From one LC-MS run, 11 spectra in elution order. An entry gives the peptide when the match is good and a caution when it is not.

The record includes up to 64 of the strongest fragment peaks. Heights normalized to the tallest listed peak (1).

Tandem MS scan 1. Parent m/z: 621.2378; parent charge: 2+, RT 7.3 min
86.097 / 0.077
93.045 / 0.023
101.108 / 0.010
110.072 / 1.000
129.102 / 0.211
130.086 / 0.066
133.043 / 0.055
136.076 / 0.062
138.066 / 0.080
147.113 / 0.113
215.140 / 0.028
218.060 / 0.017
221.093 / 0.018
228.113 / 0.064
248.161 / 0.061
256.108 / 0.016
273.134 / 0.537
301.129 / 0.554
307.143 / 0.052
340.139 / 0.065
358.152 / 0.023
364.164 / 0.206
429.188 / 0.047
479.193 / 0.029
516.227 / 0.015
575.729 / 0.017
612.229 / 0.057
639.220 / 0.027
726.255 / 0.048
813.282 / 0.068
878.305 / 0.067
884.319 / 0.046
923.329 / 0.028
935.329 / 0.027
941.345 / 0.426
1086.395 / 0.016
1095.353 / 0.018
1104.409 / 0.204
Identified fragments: {"147.113": "y(1)", "307.143": "y(2)", "364.164": "y(3)", "479.193": "y(4)", "639.220": "y(5)", "726.255": "y(6)", "813.282": "y(7)", "884.319": "y(8)", "941.345": "y(9)", "1104.409": "y(10)", "301.129": "b(2)", "358.152": "b(3)", "429.188": "b(4)", "878.305": "b(8)", "935.329": "b(9)", "1095.353": "b(10)", "129.102": "y(1)-H2O", "130.086": "y(1)-NH3", "923.329": "y(9)-H2O", "1086.395": "y(10)-H2O", "340.139": "b(3)-H2O", "273.134": "a(2)", "612.229": "prec-H2O++", "218.060": "internal-GC[Carbamidomethyl]", "221.093": "internal-YG", "101.108": "K immonium", "110.072": "H immonium", "133.043": "C(cam) immonium", "136.076": "Y immonium"}
First choice: HYGASSC[Carbamidomethyl]DGC[Carbamidomethyl]K, confident

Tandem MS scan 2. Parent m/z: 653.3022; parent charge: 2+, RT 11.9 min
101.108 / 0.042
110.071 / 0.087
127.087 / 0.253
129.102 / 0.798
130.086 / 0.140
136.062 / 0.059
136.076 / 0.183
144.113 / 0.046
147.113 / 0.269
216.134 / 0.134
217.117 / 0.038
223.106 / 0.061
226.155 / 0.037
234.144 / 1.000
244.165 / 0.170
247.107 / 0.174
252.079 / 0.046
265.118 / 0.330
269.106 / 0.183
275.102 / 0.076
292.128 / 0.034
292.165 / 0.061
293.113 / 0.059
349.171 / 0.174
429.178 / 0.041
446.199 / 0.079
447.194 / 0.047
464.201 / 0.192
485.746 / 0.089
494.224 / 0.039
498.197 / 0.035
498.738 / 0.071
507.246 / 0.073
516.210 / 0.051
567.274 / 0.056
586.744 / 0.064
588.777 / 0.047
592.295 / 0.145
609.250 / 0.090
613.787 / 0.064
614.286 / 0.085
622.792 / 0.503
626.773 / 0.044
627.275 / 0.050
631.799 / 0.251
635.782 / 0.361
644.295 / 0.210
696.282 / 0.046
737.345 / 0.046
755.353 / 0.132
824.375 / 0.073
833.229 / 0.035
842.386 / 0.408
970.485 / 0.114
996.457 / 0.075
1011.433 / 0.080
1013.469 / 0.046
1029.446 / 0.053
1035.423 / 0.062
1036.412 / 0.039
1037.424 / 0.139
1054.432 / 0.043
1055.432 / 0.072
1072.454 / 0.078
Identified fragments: {"147.113": "y(1)", "234.144": "y(2)", "349.171": "y(3)", "464.201": "y(4)", "592.295": "y(5)", "755.353": "y(6)", "842.386": "y(7)", "970.485": "y(8)", "485.746": "y(8)++", "567.274": "y(9)++", "1072.454": "b(8)", "129.102": "y(1)-H2O", "130.086": "y(1)-NH3", "216.134": "y(2)-H2O", "217.117": "y(2)-NH3", "737.345": "y(6)-H2O", "824.375": "y(7)-H2O", "446.199": "b(3)-H2O", "447.194": "b(3)-NH3", "1054.432": "b(8)-H2O", "1055.432": "b(8)-NH3", "644.295": "prec-H2O++", "292.165": "internal-YK", "494.224": "internal-SYKD", "101.108": "K immonium", "136.076": "Y immonium"}
First choice: [Carbamyl]-EYKSYKDDSK, confident

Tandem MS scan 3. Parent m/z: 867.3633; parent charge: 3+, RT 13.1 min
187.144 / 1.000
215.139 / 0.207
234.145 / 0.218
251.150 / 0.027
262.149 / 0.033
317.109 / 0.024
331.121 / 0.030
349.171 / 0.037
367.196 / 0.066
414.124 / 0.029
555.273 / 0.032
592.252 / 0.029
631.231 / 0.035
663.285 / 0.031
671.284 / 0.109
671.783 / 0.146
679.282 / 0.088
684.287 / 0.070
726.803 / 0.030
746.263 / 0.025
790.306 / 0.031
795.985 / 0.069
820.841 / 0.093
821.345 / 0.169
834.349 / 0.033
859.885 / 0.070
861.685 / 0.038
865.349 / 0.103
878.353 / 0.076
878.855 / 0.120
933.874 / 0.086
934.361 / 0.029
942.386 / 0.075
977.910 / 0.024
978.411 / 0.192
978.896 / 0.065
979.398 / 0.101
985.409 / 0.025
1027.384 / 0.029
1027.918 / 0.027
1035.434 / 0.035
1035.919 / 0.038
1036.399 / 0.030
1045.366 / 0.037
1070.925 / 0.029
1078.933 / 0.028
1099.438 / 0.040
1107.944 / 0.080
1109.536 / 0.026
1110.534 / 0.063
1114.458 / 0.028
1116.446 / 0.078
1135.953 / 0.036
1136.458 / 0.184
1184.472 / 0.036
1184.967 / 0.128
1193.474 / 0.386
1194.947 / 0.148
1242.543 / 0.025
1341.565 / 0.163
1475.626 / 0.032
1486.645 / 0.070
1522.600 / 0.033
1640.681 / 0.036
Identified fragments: {"234.145": "y(2)", "349.171": "y(3)", "592.252": "y(5)", "679.282": "y(6)", "865.349": "y(8)", "979.398": "y(9)", "1116.446": "y(10)", "1341.565": "y(12)", "671.284": "y(12)++", "1640.681": "y(15)", "820.841": "y(15)++", "878.353": "y(16)++", "942.386": "y(17)++", "977.910": "y(18)++", "1035.434": "y(19)++", "1078.933": "y(20)++", "1135.953": "y(22)++", "1193.474": "y(23)++", "795.985": "y(23)+++", "215.139": "b(2)", "790.306": "y(7)-H2O", "1099.438": "y(10)-NH3", "726.803": "y(13)-NH3++", "933.874": "y(17)-NH3++", "1184.472": "y(23)-H2O++", "1184.967": "y(23)-NH3++", "187.144": "a(2)", "861.685": "prec-NH3+++", "317.109": "internal-N[Deamidated]GGS", "331.121": "internal-ESN", "663.285": "internal-PQHNGE", "671.783": "y(12)++ M+1", "821.345": "y(15)++ M+1", "878.855": "y(16)++ M+1"}
First choice: TLN[Deamidated]GGSDAQDGNQPQHNGESNEDSK, confident

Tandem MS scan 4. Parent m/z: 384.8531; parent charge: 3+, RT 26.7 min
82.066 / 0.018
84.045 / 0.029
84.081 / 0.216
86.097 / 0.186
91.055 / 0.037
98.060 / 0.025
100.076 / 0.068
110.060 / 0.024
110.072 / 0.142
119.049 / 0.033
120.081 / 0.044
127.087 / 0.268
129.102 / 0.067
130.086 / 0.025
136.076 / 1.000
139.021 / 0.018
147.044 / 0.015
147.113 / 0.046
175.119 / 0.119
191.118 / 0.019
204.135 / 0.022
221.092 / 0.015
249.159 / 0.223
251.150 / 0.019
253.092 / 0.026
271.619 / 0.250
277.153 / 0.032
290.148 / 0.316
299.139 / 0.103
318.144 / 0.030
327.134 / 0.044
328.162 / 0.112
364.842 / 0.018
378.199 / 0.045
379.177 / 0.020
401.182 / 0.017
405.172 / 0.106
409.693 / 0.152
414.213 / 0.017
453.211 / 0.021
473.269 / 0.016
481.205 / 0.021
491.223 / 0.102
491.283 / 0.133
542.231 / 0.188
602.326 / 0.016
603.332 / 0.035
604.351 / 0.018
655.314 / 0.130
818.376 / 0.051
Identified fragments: {"175.119": "y(1)", "290.148": "y(2)", "405.172": "y(3)", "542.231": "y(4)", "271.619": "y(4)++", "655.314": "y(5)", "328.162": "y(5)++", "818.376": "y(6)", "409.693": "y(6)++", "491.223": "y(7)++", "401.182": "y(6)-NH3++", "318.144": "b(2)-NH3", "481.205": "b(3)-NH3", "379.177": "prec-NH3+++", "249.159": "internal-YL-CO", "251.150": "internal-LH", "253.092": "internal-HD", "277.153": "internal-YL", "299.139": "internal-YY-CO", "327.134": "internal-YY", "414.213": "internal-YLH", "84.081": "K-NH3 immonium", "86.097": "L/I immonium", "110.072": "H immonium", "136.076": "Y immonium"}
First choice: [Carbamyl]-KYYLHDDR, confident

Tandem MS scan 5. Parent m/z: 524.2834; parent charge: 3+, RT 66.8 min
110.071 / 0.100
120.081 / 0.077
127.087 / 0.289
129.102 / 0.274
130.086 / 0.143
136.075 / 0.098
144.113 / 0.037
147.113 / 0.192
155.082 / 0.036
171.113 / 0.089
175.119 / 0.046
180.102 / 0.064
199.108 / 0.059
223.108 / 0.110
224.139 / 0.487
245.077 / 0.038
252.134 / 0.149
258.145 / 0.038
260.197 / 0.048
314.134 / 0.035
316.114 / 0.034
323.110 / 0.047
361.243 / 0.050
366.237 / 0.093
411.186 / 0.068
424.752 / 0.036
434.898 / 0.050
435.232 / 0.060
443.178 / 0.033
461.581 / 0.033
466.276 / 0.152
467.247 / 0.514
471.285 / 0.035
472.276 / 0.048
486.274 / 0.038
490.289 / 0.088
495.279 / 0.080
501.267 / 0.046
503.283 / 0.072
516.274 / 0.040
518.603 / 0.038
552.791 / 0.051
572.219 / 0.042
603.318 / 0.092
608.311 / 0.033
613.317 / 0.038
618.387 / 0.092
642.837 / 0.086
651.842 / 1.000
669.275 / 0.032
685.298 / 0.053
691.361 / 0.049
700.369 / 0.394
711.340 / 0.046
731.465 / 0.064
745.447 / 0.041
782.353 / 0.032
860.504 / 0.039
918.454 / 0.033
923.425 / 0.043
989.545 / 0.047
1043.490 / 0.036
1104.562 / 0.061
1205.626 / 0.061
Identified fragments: {"147.113": "y(1)", "260.197": "y(2)", "361.243": "y(3)", "490.289": "y(4)", "618.387": "y(5)", "731.465": "y(6)", "366.237": "y(6)++", "860.504": "y(7)", "989.545": "y(8)", "495.279": "y(8)++", "1104.562": "y(9)", "552.791": "y(9)++", "1205.626": "y(10)", "603.318": "y(10)++", "651.842": "y(11)++", "434.898": "y(11)+++", "700.369": "y(12)++", "467.247": "y(12)+++", "711.340": "b(6)", "129.102": "y(1)-H2O", "130.086": "y(1)-NH3", "472.276": "y(4)-H2O", "486.274": "y(8)-H2O++", "642.837": "y(11)-H2O++", "691.361": "y(12)-H2O++", "252.134": "b(2)-NH3", "144.113": "a(1)", "518.603": "prec-NH3+++", "171.113": "internal-PT-CO", "199.108": "internal-PT", "245.077": "internal-DE", "258.145": "internal-KE", "314.134": "internal-PTD", "411.186": "internal-PPTD", "443.178": "internal-PTDE", "572.219": "internal-PTDEE", "669.275": "internal-PPTDEE", "435.232": "y(11)+++ M+1"}
First choice: [Carbamyl]-KPPTDEELKETIK, confident

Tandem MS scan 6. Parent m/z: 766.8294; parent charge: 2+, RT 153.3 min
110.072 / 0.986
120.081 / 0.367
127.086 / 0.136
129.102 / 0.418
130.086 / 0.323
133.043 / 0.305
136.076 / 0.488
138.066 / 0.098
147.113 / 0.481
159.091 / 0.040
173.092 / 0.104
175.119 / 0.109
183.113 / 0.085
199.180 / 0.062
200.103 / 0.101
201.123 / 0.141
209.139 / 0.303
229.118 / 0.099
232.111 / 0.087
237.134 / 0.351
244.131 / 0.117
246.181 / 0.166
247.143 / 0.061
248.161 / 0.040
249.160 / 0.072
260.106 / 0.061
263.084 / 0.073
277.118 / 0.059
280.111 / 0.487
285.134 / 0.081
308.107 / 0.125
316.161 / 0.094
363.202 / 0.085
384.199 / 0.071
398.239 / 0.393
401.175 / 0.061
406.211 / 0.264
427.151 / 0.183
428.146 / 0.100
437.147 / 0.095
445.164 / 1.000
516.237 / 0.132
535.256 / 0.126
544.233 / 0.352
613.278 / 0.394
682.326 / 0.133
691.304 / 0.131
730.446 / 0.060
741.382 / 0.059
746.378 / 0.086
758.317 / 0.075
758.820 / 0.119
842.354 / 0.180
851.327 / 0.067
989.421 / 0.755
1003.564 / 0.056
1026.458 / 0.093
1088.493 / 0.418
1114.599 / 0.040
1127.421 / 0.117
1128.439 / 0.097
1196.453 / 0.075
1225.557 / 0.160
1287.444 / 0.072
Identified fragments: {"147.113": "y(1)", "246.181": "y(2)", "406.211": "y(3)", "535.256": "y(4)", "682.326": "y(5)", "842.354": "y(6)", "989.421": "y(7)", "1088.493": "y(8)", "1225.557": "y(9)", "613.278": "y(9)++", "308.107": "b(2)", "445.164": "b(3)", "544.233": "b(4)", "691.304": "b(5)", "851.327": "b(6)", "129.102": "y(1)-H2O", "130.086": "y(1)-NH3", "427.151": "b(3)-H2O", "133.043": "a(1)", "280.111": "a(2)", "516.237": "a(4)", "758.317": "prec-NH3++", "209.139": "internal-HV-CO", "232.111": "internal-C[Carbamidomethyl]V-CO", "237.134": "internal-HV", "247.143": "internal-VF", "260.106": "internal-C[Carbamidomethyl]V", "277.118": "internal-FE", "285.134": "internal-FH", "437.147": "internal-C[Carbamidomethyl]FE", "110.072": "H immonium", "120.081": "F immonium", "758.820": "prec-NH3++ M+1"}
First choice: C[Carbamidomethyl]FHVFC[Carbamidomethyl]FEC[Carbamidomethyl]VK, confident

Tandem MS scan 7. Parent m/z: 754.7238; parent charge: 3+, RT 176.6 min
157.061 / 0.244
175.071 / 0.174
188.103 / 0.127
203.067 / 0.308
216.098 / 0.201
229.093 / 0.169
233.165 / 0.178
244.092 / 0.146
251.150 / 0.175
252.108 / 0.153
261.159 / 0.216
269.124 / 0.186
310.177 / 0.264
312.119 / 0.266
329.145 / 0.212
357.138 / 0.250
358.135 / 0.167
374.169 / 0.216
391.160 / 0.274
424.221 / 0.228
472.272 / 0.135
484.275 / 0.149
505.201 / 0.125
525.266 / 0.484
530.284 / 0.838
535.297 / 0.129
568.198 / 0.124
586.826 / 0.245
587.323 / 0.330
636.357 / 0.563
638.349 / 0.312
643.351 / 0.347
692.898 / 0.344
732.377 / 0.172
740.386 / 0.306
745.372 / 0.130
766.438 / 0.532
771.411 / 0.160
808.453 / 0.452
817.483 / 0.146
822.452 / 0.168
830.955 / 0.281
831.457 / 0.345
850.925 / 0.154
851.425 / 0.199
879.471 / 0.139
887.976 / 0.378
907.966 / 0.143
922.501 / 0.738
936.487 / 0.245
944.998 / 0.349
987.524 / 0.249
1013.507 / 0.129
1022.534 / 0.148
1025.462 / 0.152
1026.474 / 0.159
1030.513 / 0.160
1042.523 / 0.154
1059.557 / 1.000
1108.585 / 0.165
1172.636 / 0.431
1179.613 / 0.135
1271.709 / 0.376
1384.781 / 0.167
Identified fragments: {"310.177": "y(2)", "424.221": "y(3)", "525.266": "y(4)", "638.349": "y(5)", "808.453": "y(7)", "922.501": "y(8)", "1059.557": "y(9)", "530.284": "y(9)++", "1172.636": "y(10)", "586.826": "y(10)++", "1271.709": "y(11)", "636.357": "y(11)++", "1384.781": "y(12)", "692.898": "y(12)++", "766.438": "y(13)++", "830.955": "y(14)++", "887.976": "y(15)++", "944.998": "y(16)++", "203.067": "b(2)", "374.169": "b(3)", "1042.523": "y(9)-NH3", "822.452": "y(14)-NH3++", "879.471": "y(15)-NH3++", "936.487": "y(16)-NH3++", "357.138": "b(3)-NH3", "175.071": "a(2)", "188.103": "internal-TN-CO", "216.098": "internal-TN", "229.093": "internal-NN", "233.165": "internal-FI-CO", "244.092": "internal-NE", "251.150": "internal-IH", "252.108": "internal-HN", "261.159": "internal-FI", "358.135": "internal-NNE", "391.160": "internal-NEF", "505.201": "internal-NNEF", "587.323": "y(10)++ M+1", "831.457": "y(14)++ M+1"}
First choice: SDK[Carbamyl]NNEFIVIHNGIITNYK, tentative / [Carbamyl]-SDKNNEFIVIHNGIITNYK, tentative

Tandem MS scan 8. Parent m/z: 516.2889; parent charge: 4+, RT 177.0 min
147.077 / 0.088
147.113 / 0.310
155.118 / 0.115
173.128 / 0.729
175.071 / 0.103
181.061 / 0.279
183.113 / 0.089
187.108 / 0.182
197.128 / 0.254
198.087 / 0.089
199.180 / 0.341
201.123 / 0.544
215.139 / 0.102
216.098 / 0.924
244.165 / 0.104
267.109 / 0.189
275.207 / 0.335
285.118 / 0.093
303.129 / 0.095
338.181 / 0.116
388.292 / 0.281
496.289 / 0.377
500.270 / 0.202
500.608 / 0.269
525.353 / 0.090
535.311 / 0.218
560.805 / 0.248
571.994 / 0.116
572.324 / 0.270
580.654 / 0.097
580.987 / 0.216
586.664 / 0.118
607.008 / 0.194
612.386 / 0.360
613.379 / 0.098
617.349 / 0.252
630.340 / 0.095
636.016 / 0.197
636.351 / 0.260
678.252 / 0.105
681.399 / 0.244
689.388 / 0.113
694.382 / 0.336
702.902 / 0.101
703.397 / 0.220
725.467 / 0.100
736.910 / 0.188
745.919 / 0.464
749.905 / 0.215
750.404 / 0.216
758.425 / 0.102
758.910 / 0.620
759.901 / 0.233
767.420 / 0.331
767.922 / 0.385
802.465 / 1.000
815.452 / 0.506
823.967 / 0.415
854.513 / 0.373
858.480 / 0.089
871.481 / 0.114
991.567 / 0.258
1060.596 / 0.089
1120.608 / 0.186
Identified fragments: {"147.113": "y(1)", "275.207": "y(2)", "388.292": "y(3)", "525.353": "y(4)", "612.386": "y(5)", "725.467": "y(6)", "854.513": "y(7)", "991.567": "y(8)", "496.289": "y(8)++", "1120.608": "y(9)", "560.805": "y(9)++", "617.349": "y(10)++", "681.399": "y(11)++", "745.919": "y(12)++", "802.465": "y(13)++", "535.311": "y(13)+++", "607.008": "y(15)+++", "636.016": "y(16)+++", "736.910": "y(12)-H2O++", "285.118": "internal-SSQ-H2O", "303.129": "internal-SSQ", "338.181": "internal-ISH", "500.270": "internal-EKLE", "636.351": "y(16)+++ M+1"}
First choice: [Carbamyl]-LSSQIEKLEHEISHLKK, confident

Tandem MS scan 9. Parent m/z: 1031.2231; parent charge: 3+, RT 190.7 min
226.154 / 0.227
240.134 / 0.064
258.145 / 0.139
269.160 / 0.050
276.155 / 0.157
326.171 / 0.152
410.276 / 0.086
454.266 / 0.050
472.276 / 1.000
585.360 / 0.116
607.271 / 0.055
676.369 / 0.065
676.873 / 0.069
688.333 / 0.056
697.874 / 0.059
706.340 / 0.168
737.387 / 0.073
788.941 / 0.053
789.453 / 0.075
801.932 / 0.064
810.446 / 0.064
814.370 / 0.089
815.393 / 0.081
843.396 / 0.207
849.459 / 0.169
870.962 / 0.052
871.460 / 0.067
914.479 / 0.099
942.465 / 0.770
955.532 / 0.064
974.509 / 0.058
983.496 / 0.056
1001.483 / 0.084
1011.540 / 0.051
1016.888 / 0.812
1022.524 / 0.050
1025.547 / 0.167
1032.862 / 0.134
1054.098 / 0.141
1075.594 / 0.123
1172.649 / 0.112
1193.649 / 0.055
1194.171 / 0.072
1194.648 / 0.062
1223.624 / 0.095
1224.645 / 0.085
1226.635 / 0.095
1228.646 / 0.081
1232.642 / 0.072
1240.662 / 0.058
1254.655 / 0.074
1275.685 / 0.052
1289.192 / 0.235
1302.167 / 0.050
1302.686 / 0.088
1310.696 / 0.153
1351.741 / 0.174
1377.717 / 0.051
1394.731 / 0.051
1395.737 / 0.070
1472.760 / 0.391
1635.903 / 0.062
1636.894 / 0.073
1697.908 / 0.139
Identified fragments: {"276.155": "y(2)", "472.276": "y(4)", "585.360": "y(5)", "1228.646": "y(11)", "1472.760": "y(13)", "1697.908": "y(15)", "849.459": "y(15)++", "1075.594": "y(19)++", "1193.649": "y(21)++", "607.271": "b(5)", "706.340": "b(6)", "843.396": "b(7)", "942.465": "b(8)", "1394.731": "b(12)", "697.874": "b(12)++", "810.446": "b(14)++", "1310.696": "b(23)++", "258.145": "y(2)-H2O", "454.266": "y(4)-H2O", "688.333": "b(6)-H2O", "1377.717": "b(12)-NH3", "737.387": "b(13)-H2O++", "801.932": "b(14)-NH3++", "1302.167": "b(23)-NH3++", "1025.547": "prec-NH3+++", "226.154": "internal-PK", "269.160": "internal-K[Carbamyl]P", "326.171": "internal-PVE", "1395.737": "b(12) M+1"}
First choice: KGYEEVHVPALK[Carbamyl]PKPFGSEEQLLPVEK, fairly confident

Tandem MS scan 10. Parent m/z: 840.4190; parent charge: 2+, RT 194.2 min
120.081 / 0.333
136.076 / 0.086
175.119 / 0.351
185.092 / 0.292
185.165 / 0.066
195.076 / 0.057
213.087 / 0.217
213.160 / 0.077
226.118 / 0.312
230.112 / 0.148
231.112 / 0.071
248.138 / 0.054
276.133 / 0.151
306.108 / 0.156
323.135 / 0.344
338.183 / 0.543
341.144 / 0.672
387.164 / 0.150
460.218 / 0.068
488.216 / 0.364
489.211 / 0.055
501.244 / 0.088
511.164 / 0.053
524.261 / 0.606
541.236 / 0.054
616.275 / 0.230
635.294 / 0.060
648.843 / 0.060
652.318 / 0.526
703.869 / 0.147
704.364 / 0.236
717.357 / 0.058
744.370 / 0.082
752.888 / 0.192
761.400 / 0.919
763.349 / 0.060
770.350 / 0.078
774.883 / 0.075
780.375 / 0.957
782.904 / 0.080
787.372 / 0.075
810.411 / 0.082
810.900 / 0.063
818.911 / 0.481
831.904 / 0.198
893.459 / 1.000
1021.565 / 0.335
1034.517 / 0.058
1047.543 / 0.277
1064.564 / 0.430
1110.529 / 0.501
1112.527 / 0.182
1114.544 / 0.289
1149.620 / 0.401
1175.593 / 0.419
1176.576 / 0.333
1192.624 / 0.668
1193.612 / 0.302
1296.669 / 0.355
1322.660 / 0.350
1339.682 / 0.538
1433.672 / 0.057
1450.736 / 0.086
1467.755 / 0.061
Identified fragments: {"175.119": "y(1)", "338.183": "y(2)", "524.261": "y(3)", "652.318": "y(4)", "780.375": "y(5)", "893.459": "y(6)", "1064.564": "y(7)", "1192.624": "y(8)", "1339.682": "y(9)", "1467.755": "y(10)", "782.904": "y(11)++", "213.087": "b(2)", "341.144": "b(3)", "488.216": "b(4)", "616.275": "b(5)", "787.372": "b(6)", "635.294": "y(4)-NH3", "763.349": "y(5)-NH3", "1047.543": "y(7)-NH3", "1175.593": "y(8)-NH3", "1322.660": "y(9)-NH3", "1450.736": "y(10)-NH3", "195.076": "b(2)-H2O", "323.135": "b(3)-H2O", "770.350": "b(6)-NH3", "185.092": "a(2)", "460.218": "a(4)", "831.904": "prec-NH3++", "226.118": "internal-PQ", "248.138": "internal-QF-CO", "276.133": "internal-QF", "501.244": "internal-PQFQ", "120.081": "F immonium", "136.076": "Y immonium"}
First choice: DPQFQK[Carbamyl]LQQWYR, confident

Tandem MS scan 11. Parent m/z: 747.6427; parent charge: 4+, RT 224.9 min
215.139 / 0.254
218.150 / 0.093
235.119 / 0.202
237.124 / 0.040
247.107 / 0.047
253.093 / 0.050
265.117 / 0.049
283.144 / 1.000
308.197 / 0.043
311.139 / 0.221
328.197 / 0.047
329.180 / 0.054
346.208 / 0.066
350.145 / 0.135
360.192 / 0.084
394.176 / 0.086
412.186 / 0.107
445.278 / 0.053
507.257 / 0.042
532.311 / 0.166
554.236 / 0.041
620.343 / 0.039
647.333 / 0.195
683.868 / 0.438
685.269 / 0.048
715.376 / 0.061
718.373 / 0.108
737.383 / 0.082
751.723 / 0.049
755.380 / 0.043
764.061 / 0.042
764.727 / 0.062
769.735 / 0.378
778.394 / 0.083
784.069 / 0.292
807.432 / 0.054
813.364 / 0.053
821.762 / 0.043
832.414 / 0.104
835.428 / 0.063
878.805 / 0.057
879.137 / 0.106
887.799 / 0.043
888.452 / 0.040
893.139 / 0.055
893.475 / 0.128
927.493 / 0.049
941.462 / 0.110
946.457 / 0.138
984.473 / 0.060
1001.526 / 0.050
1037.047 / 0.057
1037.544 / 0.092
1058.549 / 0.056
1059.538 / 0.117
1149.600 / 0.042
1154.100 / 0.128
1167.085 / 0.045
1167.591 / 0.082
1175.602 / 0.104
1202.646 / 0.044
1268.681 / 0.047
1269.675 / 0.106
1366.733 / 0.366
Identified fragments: {"218.150": "y(2)", "346.208": "y(3)", "445.278": "y(4)", "532.311": "y(5)", "647.333": "y(6)", "718.373": "y(7)", "832.414": "y(8)", "946.457": "y(9)", "1059.538": "y(10)", "1269.675": "y(12)", "1366.733": "y(13)", "683.868": "y(13)++", "927.493": "y(17)++", "1058.549": "y(19)++", "751.723": "y(20)+++", "1175.602": "y(21)++", "784.069": "y(21)+++", "821.762": "y(22)+++", "893.139": "y(24)+++", "311.139": "b(2)", "412.186": "b(3)", "328.197": "y(3)-H2O", "329.180": "y(3)-NH3", "1167.085": "y(21)-NH3++", "394.176": "b(3)-H2O", "507.257": "b(4)-H2O", "620.343": "b(5)-H2O", "283.144": "a(2)", "215.139": "internal-TL", "235.119": "internal-PH", "237.124": "internal-YT-CO", "247.107": "internal-YT-H2O", "253.093": "internal-HD", "265.117": "internal-YT", "308.197": "internal-PPL", "350.145": "internal-PHD", "554.236": "internal-PHDFG", "893.475": "y(24)+++ M+1", "1167.591": "y(21)-NH3++ M+1"}
First choice: FYTLIPHDFGMK[Carbamyl]KPPLLNNADSVQAK, tentative / FYTLIPHDFGMKK[Carbamyl]PPLLNNADSVQAK, tentative

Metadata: The sample originates from Homo sapiens. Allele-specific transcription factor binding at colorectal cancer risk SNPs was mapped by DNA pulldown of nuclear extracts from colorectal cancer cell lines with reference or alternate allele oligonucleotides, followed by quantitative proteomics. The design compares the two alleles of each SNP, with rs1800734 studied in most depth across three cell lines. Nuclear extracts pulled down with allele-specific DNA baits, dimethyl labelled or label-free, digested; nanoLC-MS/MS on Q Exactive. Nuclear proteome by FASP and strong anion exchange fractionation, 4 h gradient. Recorded for this sample: strain: LoVo. Protease used: trypsin. MS2 fragmentation method: HCD.